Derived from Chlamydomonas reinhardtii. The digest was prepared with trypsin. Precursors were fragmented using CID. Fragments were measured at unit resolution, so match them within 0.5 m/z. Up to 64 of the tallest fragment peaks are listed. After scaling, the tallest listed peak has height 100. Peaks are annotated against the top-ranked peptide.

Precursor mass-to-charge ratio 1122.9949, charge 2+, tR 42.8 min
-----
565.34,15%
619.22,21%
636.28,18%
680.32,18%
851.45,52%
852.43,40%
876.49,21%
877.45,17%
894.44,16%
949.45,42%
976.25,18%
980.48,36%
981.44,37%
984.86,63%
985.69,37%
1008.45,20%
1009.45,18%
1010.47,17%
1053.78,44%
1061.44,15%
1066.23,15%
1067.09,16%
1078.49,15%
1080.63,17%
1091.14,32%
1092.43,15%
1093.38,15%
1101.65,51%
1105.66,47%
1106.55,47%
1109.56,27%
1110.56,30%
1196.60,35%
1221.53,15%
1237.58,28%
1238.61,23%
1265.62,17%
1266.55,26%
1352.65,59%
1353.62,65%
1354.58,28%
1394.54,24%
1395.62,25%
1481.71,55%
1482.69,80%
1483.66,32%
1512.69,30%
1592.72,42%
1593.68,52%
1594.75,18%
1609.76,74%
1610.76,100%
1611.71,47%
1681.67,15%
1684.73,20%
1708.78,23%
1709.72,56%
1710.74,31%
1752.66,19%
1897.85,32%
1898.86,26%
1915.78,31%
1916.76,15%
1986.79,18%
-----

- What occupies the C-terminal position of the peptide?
  Lysine, i.e. K.

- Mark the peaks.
  y(5) (565.34), b(6)-NH3 (619.22), b(6) (636.28), y(6) (680.32), y(8) (851.45), b(8)-NH3 (876.49), y(9) (980.48), b(9) (1008.45), y(19)^2 (1066.23), y(10) (1109.56), y(11) (1237.58), y(11)+i (1238.61), b(11) (1265.62), y(12) (1352.65), b(12) (1394.54), b(12)+i (1395.62), y(13) (1481.71), y(14) (1609.76), y(15) (1708.78)

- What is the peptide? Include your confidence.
  * NYAGMVQEDQEEGNDAYALK [near certain, 99%]

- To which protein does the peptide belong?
  Survival protein SurE-like phosphatase/nucleotidase domain-containing protein (CHLRE_10g436500v5, A8IGE2), residues 240 to 259.

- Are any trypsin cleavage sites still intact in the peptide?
  No, none.